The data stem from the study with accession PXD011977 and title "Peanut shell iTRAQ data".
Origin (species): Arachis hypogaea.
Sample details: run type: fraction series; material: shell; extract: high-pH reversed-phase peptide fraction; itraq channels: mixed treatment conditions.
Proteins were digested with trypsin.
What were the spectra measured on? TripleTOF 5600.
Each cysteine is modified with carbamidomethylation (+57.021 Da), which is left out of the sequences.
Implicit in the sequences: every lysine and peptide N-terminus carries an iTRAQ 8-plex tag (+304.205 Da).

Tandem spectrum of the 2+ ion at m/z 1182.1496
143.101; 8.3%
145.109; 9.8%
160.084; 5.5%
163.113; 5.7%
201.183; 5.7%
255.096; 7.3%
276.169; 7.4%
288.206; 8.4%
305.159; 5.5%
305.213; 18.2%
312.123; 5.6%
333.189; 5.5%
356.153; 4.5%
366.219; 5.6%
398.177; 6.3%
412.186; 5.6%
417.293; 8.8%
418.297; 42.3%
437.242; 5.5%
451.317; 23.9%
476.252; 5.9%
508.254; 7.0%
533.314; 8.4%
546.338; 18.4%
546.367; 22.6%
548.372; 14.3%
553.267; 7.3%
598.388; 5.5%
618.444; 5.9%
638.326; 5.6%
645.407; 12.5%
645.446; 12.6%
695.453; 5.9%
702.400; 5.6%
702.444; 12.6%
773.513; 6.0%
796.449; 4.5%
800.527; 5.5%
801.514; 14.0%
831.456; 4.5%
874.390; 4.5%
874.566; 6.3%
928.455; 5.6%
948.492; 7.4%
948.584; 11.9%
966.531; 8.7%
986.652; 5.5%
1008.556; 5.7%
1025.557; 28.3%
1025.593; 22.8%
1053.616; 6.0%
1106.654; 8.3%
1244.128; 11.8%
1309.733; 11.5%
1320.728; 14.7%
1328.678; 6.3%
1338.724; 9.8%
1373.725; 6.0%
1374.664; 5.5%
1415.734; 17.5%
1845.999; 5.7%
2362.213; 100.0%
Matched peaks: [(276.169, "y2 +TR"), (702.400, "y6"), (831.456, "y7 +E"), (1025.557, "y9 +PP"), (1328.678, "y12 +ATM"), (1415.734, "y13 +S"), (418.297, "b1 +I"), (546.367, "b2 +Q"), (645.407, "b3 +V"), (702.444, "b4 +G"), (801.514, "b5 +V"), (948.584, "b6 +F"), (1106.654, "b8 +SA"), (1338.724, "b10 +TM"), (1845.999, "b15"), (1008.556, "y9-NH3"), (1320.728, "b10-H2O"), (773.513, "a5"), (305.213, "intact tag")]
Candidate peptides:
- IQVGVFSATMPPEALEITR 99%
Mods: only the fixed ones
Calculated monoisotopic mass: 2362.2873 Da
Bonds covered: 13 of 18
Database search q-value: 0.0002
Precursor neutral mass: 2362.285 Da